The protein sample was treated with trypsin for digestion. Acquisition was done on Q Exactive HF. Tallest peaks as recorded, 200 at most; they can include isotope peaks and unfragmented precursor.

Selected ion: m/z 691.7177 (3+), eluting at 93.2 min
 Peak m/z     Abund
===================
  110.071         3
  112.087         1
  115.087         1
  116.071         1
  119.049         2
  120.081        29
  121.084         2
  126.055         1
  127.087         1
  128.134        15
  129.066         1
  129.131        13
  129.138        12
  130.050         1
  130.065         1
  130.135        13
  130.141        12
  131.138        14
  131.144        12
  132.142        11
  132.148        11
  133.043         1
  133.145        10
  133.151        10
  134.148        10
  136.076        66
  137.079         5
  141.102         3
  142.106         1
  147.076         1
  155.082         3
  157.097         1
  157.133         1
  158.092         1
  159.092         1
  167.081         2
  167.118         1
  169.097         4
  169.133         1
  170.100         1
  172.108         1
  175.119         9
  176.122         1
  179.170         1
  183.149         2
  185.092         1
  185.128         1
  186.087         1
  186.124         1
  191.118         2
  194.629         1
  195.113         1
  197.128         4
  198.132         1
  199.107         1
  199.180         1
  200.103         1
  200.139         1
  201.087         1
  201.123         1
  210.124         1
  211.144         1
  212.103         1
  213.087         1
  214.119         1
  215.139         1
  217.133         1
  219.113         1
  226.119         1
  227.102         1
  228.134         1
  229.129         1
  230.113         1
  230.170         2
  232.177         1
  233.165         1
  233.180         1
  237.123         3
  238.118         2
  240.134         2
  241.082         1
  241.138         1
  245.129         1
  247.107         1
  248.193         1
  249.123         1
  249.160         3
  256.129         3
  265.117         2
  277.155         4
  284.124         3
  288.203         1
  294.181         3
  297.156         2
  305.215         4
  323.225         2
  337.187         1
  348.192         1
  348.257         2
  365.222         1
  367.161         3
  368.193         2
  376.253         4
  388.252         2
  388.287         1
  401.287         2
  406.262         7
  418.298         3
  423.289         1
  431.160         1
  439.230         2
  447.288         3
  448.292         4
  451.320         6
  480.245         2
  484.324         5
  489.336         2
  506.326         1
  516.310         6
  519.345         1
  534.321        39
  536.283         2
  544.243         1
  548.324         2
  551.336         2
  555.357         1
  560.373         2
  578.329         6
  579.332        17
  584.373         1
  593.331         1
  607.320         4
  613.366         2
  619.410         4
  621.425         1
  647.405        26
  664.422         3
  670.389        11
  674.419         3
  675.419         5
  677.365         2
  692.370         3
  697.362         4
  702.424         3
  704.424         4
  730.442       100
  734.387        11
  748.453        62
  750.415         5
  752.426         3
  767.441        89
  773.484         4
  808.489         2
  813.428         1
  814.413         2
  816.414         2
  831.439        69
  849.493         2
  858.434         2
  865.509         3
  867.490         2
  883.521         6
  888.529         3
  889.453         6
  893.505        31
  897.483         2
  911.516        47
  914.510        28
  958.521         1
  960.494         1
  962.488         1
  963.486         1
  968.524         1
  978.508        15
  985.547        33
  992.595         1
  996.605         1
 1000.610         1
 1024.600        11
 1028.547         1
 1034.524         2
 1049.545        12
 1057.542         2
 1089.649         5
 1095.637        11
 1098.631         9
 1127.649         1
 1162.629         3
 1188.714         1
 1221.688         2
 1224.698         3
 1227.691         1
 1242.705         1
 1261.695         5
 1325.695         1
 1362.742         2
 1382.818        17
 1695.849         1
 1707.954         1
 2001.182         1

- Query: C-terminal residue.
  R, arginine.

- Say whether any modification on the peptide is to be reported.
  Yes, this peptide carries a TMTpro tag on the N-terminus and oxidation on M12.

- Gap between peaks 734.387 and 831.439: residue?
  Here the gap is 97.052, a match for proline (P) with its residue mass of 97.053.

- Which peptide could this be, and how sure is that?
  1. (+304.21)-TQITYLAFPGEM(+15.99)LLR (confidence 99%)

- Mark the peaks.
  112.087 = immonium R-NH3, 120.081 = immonium F, 121.084 = immonium F 13C, 127.087 = int PG-CO, 128.134 = tag reporter, 129.131 = tag reporter, 129.138 = tag reporter, 130.135 = tag reporter, 130.141 = tag reporter, 131.138 = tag reporter, 131.144 = tag reporter, 132.142 = tag reporter, 132.148 = tag reporter, 133.145 = tag reporter, 133.151 = tag reporter, 134.148 = tag reporter, 136.076 = immonium Y, 137.079 = immonium Y 13C, 155.082 = int PG, 157.133 = int LA-CO, 158.092 = y1-NH3, 175.119 = y1, 176.122 = y1 13C, 185.128 = int LA, 191.118 = int AF-CO, 197.128 = int IT-H2O, 198.132 = int IT-H2O 13C, 215.139 = int IT, 217.133 = int FP-CO, 219.113 = int AF, 237.123 = int TY-CO, 245.129 = int FP, 247.107 = int TY-H2O, 249.160 = int YL-CO, 265.117 = int TY, 277.155 = int YL, 284.124 = int PGE, 288.203 = y2, 305.215 = tag ion, 348.192 = int YLA, 401.287 = y3, 406.262 = b1, 431.160 = int PGEM(+15.99), 484.324 = y4-CH4SO, 506.326 = a2, 516.310 = b2-H2O, 534.321 = b2, 544.243 = int PGEM(+15.99)L, 548.324 = y4, 613.366 = y5-CH4SO, 619.410 = a3, 647.405 = b3, 670.389 = y6-CH4SO, 677.365 = y5, 730.442 = b4-H2O, 734.387 = y6, 748.453 = b4, 767.441 = y7-CH4SO, 813.428 = y7-H2O, 814.413 = y7-NH3, 831.439 = y7, 883.521 = a5, 893.505 = b5-H2O, 911.516 = b5, 914.510 = y8-CH4SO, 960.494 = y8-H2O, 978.508 = y8, 985.547 = y9-CH4SO, 996.605 = a6, 1024.600 = b6, 1049.545 = y9, 1095.637 = b7, 1098.631 = y10-CH4SO, 1162.629 = y10, 1224.698 = b8-H2O, 1242.705 = b8, 1261.695 = y11-CH4SO, 1325.695 = y11, 1362.742 = y12-CH4SO

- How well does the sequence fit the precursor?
  Error +0.6 ppm vs. calculated m/z 691.7173.

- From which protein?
  Amino acid transporter (Slc1a4, A6JQ21), residues 67 to 81.

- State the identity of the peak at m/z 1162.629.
  The signal at m/z 1162.629 is annotated y10: the last 10 residues (LAFPGEMLLR), charge 1+.